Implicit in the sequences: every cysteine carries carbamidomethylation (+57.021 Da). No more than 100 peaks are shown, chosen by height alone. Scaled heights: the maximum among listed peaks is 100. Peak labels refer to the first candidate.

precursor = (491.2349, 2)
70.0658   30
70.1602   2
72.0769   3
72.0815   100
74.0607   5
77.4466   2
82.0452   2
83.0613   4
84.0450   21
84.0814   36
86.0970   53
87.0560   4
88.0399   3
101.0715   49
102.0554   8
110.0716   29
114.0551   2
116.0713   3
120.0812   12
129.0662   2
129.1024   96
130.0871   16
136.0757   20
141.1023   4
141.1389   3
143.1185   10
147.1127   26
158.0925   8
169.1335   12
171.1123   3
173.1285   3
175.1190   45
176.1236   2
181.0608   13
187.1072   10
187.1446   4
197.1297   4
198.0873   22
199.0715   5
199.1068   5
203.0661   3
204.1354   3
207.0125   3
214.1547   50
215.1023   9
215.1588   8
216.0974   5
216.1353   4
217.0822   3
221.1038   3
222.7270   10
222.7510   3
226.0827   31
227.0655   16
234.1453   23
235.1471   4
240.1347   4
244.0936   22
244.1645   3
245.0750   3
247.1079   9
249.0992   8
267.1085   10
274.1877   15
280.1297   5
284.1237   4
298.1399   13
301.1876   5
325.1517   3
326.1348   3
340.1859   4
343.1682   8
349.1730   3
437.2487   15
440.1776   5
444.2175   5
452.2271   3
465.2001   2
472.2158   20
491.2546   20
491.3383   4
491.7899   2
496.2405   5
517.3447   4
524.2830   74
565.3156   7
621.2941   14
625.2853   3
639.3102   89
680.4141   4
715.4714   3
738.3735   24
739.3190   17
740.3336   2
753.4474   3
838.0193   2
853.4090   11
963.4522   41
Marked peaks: 72.0815 [imm V], 84.0450 [imm Q-NH3], 88.0399 [imm D], 101.0715 [a1], 136.0757 [imm Y], 158.0925 [y1-NH3], 175.1190 [y1], 176.1236 [y1+i], 187.1072 [internal DV-CO], 203.0661 [internal DS], 215.1023 [internal DV], 216.0974 [a2], 226.0827 [b2-H2O], 227.0655 [b2-NH3], 244.0936 [b2], 274.1877 [y2], 325.1517 [b3-H2O], 326.1348 [b3-NH3], 437.2487 [y3], 440.1776 [b4-H2O], 465.2001 [internal VDSY], 524.2830 [y4], 621.2941 [y5-H2O], 639.3102 [y5], 738.3735 [y6], 853.4090 [y7]
Call: QDVDSYVR, probability 99%
Mods: none
Theoretical neutral mass: 980.4563 Da
Error: -1.1 ppm
Intensity explained: 44%
Source protein: Importin-95 (BJF96_g6813, A0A444RTG5)
Location: 514-521
Taxon: Verticillium dahliae
Precursor neutral mass: 980.455 Da
Residues the ladder does not order: none

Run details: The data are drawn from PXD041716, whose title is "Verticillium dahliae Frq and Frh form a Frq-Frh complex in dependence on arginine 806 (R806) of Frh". Species of origin: Verticillium dahliae JR2. Peptides were produced with trypsin as the protease. Instrument used: Q Exactive HF. Peaks come from MaxQuant's processed lists, in which most multiply charged fragments are given as 1+.